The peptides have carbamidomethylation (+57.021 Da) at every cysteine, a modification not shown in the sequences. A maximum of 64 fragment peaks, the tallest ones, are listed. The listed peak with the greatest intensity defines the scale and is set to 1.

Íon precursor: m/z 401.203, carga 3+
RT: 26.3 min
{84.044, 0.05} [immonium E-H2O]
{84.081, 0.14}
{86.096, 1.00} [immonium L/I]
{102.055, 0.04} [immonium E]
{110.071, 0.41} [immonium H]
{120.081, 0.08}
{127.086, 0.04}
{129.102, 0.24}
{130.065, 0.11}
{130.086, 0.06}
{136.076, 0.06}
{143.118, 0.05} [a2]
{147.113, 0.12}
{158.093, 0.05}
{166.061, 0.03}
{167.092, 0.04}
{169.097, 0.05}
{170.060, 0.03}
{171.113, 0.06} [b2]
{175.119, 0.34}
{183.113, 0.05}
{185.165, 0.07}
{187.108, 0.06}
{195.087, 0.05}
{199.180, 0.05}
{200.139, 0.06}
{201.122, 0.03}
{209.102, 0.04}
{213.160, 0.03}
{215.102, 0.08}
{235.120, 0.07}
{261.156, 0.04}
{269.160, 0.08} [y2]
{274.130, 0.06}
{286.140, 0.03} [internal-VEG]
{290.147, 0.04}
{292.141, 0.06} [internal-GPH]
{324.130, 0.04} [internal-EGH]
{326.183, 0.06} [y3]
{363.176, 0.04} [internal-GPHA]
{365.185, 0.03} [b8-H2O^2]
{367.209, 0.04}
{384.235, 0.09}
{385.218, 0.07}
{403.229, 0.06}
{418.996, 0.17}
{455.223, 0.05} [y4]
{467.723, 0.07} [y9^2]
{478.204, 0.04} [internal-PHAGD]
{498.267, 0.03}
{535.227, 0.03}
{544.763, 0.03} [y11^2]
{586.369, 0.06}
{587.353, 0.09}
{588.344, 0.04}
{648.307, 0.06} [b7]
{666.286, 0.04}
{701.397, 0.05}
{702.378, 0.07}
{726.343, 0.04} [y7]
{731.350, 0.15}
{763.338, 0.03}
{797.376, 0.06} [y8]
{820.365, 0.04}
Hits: {"LGPHAGDVEGHL": "98%"}
PTMs: none
Monoisotopic mass: 1200.5887 Da
Cleavages seen: 9 of 11
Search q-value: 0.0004
Protein's organism: Homo sapiens
Observed mass: 1200.587 Da
Cleavage: one end was not made by the enzyme

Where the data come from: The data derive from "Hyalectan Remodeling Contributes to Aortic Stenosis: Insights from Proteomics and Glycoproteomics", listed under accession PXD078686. Sample species: Homo sapiens. Conditions of this sample: material: aortic valve leaflet; extract: 4 M guanidine hydrochloride extract (core matrisome), deglycosylated. The protease here was trypsin. Acquisition details: instrument Q Exactive HF, fragmentation HCD.